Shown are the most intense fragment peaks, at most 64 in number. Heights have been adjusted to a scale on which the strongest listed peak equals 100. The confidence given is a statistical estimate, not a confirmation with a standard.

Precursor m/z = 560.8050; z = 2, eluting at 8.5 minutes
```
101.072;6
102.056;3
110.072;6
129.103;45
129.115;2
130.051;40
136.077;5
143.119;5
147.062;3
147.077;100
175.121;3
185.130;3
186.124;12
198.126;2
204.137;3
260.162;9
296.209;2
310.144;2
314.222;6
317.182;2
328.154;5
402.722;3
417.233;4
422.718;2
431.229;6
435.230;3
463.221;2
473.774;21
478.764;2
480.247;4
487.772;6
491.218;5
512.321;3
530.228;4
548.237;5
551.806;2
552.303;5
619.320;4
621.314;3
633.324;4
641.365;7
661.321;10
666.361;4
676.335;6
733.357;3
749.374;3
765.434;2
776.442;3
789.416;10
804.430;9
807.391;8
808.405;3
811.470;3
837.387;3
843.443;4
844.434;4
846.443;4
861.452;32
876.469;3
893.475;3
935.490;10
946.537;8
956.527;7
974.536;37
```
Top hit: GKKPTEYGIQ [high, 99%]
Intensity explained: 68% | Bonds covered: 7 of 9 | Precursor neutral mass: 1119.595 Da | Cleavage: one end was not made by the enzyme
Fragment assignments: 101.072 (immonium Q) | 102.056 (immonium E) | 130.051 (y1-17) | 136.077 (immonium Y) | 147.077 (y1) | 186.124 (b2) | 260.162 (y2) | 296.209 (b3-18) | 310.144 (PTE-18 internal) | 314.222 (b3) | 317.182 (y3) | 328.154 (PTE internal) | 402.722 (b7^2) | 422.718 (b8-17^2) | 431.229 (b8^2) | 463.221 (y4-17) | 478.764 (b9-18^2) | 480.247 (y4) | 487.772 (b9^2) | 491.218 (PTEY internal) | 512.321 (b5) | 548.237 (PTEYG internal) | 551.806 (precursor-18^2) | 641.365 (b6) | 661.321 (PTEYGI internal) | 804.430 (b7) | 807.391 (y7) | 843.443 (b8-18) | 861.452 (b8) | 935.490 (y8) | 946.537 (a9) | 956.527 (b9-18) | 974.536 (b9)

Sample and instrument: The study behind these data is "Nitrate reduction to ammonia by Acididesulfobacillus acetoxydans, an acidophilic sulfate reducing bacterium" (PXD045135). The sample material stems from Acididesulfobacillus acetoxydans. Peptides were generated by digestion with trypsin. Acquired on Orbitrap Exploris 480 with HCD.